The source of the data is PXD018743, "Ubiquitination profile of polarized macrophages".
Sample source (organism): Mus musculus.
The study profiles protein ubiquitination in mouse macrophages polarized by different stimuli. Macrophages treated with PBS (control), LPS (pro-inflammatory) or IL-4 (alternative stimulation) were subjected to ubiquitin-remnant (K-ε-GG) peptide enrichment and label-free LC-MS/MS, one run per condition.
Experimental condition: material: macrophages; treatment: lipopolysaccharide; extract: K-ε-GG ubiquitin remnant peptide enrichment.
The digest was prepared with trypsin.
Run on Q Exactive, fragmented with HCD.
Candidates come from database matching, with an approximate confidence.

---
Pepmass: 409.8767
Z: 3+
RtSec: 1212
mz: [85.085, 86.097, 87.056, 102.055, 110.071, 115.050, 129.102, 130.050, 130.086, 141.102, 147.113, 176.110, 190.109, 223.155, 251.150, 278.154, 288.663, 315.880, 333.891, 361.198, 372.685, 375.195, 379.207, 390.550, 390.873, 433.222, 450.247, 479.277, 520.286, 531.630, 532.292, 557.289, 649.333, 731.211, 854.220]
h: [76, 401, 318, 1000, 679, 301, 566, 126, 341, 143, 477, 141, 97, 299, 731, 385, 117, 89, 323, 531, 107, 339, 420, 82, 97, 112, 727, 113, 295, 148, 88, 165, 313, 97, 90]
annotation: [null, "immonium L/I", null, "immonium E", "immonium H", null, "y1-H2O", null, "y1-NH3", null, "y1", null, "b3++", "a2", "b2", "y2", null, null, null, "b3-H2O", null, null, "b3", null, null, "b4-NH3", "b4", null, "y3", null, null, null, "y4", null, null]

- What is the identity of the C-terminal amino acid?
  Lysine [K].

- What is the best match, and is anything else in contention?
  {"HLQAEEK(gg)MK": "99%"}

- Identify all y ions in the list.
  y1, y2, y3 and y4.

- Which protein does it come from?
  E3 ubiquitin-protein ligase TRIM35 (Trim35, Q8C006), residues 217 to 225.

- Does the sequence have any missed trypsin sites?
  Missed cleavages: none.